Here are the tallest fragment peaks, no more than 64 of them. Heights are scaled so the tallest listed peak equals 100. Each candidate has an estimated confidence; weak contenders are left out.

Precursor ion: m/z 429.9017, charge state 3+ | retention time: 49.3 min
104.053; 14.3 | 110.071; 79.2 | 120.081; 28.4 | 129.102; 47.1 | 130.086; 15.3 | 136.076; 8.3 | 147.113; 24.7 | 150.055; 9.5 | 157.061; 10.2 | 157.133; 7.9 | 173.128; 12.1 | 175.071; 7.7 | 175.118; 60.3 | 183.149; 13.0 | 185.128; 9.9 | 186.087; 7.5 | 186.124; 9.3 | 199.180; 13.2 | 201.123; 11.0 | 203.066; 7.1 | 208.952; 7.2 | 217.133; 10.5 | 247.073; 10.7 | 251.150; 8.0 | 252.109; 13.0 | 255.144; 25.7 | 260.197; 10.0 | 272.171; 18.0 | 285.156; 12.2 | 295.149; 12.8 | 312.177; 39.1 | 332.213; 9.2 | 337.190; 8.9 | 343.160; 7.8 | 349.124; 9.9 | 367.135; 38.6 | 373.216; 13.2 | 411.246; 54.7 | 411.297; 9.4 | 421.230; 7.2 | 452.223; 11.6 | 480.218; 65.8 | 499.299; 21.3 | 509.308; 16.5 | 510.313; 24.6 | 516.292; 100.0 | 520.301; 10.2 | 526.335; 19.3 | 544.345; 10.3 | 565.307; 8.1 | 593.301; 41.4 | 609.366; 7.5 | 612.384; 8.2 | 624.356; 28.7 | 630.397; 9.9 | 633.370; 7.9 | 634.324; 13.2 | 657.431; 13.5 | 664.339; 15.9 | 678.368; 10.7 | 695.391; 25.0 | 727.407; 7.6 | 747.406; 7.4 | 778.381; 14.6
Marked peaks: 175.118 -> y1, 312.177 -> y2, 411.246 -> y3, 510.313 -> y4, 624.356 -> y5, 695.391 -> y6, 252.109 -> b2, 367.135 -> b3, 480.218 -> b4, 593.301 -> b5, 664.339 -> b6, 778.381 -> b7, 295.149 -> y2-17, 678.368 -> y6-17, 349.124 -> b3-18, 452.223 -> a4, 565.307 -> a5, 157.133 -> internal-LA-28, 185.128 -> internal-LA, 186.087 -> internal-AN, 285.156 -> internal-ANV, 343.160 -> internal-NDL, 110.071 -> immonium H
Best match: HNDLLANVVHR
Chance of being right: 99%
PTMs: none | Elemental formula: C55H90N20O16 | Monoisotopic mass: 1286.6844 Da | Explained intensity: 49% | Bond coverage: 9 of 10 | From protein: Pseudouridylate synthase RPUSD2 (RluA-2, Q9VKU8) | Organism: Drosophila melanogaster | Precursor neutral mass: 1286.683 Da

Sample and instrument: Source organism: Drosophila melanogaster. Cleavage enzyme: trypsin. Tandem mass spectra were obtained on Q Exactive by means of HCD fragmentation.